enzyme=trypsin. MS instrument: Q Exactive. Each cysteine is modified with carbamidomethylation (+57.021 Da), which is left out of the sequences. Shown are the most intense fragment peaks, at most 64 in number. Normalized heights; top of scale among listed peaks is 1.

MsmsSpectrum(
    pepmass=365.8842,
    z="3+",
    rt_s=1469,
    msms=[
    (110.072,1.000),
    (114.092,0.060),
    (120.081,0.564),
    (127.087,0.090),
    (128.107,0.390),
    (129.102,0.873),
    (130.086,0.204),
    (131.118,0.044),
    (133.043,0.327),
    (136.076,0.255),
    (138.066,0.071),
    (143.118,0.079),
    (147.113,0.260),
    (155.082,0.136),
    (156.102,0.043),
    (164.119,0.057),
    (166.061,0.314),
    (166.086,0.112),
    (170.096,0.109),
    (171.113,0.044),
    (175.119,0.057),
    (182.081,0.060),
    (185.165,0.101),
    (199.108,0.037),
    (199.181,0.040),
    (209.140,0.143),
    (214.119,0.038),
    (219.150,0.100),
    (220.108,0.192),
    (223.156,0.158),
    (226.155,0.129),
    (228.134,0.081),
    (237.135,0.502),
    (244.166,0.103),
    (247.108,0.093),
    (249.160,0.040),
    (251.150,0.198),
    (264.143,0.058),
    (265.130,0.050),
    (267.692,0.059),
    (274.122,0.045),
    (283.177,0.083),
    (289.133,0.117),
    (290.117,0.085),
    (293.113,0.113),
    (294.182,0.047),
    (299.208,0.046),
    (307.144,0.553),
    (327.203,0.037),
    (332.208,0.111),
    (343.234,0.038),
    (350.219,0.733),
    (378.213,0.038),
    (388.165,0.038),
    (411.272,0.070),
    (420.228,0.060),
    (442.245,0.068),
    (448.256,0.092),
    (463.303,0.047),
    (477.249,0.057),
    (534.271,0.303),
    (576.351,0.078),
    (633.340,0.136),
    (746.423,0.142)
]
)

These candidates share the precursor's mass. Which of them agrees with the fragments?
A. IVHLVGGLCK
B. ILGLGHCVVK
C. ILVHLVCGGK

Choice A (IVHLVGGLCK).

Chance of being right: 99%
Fragment matches: {"imm H": 110.072, "y1-H2O": 129.102, "y1-NH3": 130.086, "imm C(cam)": 133.043, "y1": 147.113, "a2": 185.165, "int VGG": 214.119, "int GGL": 228.134, "y2-H2O": 289.133, "y2-NH3": 290.117, "y2": 307.144, "int LVGG": 327.203, "b3-H2O": 332.208, "b3": 350.219, "int GGLC": 388.165, "y3": 420.228, "y8 2+": 442.245, "b4": 463.303, "y4": 477.249, "y5": 534.271, "y6": 633.340, "y7": 746.423}